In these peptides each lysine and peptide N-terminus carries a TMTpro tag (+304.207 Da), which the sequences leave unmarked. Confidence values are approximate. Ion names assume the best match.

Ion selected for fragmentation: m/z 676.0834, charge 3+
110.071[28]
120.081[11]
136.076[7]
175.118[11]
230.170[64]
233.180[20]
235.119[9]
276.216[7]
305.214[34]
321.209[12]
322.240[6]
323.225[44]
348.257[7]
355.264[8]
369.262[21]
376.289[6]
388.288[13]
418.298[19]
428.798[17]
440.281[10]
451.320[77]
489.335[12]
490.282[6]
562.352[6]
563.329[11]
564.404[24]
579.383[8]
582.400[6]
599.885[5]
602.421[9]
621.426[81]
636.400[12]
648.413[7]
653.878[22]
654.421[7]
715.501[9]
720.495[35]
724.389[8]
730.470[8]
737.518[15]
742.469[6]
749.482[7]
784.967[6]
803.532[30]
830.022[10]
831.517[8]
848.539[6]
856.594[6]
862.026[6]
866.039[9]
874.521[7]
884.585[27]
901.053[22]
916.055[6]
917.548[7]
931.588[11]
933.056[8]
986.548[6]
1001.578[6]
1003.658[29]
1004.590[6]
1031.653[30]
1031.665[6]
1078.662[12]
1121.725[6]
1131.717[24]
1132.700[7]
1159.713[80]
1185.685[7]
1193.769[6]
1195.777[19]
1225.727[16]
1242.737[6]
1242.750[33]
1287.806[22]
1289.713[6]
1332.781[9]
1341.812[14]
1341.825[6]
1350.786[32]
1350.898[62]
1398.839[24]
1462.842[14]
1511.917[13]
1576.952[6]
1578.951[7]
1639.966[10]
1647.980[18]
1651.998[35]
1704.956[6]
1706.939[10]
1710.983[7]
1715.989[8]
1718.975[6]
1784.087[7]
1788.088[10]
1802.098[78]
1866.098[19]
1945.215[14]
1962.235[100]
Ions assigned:
451.320 y1
564.404 y2
621.426 y3
720.495 y4
737.518 b1
369.262 b1^2+
884.585 b2
1031.653 b3
1159.713 b4
653.878 b5^2+
1462.842 b7
803.532 y5-64
931.588 y6-64
1078.662 y7-64
1225.727 y8-64
1242.750 b5-64
1341.812 b6-64
1398.839 b7-64
1511.917 b8-64
856.594 a2
1003.658 a3
1131.717 a4
120.081 Imm-F
305.214 tag ion
Likeliest peptide: KFFQM[Oxidation]VGLK
Confidence: 99%
Modified residues: oxidation on M5
Bond coverage: 8 of 8
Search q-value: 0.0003
From protein: Parvalbumin alpha (Pvalb, P32848)
Residues: 29-37
Organism: Mus musculus
Observed mass: 2025.228 Da
Order not fixed by the main ion series: none

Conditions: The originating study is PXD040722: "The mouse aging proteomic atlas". Origin (species): Mus musculus. The sample: strain: C57BL/6J; genotype: wild type; mixed in run: ages 6, 15, 24 and 30 months. The proteins were cleaved with trypsin. The data come from Orbitrap Fusion Lumos.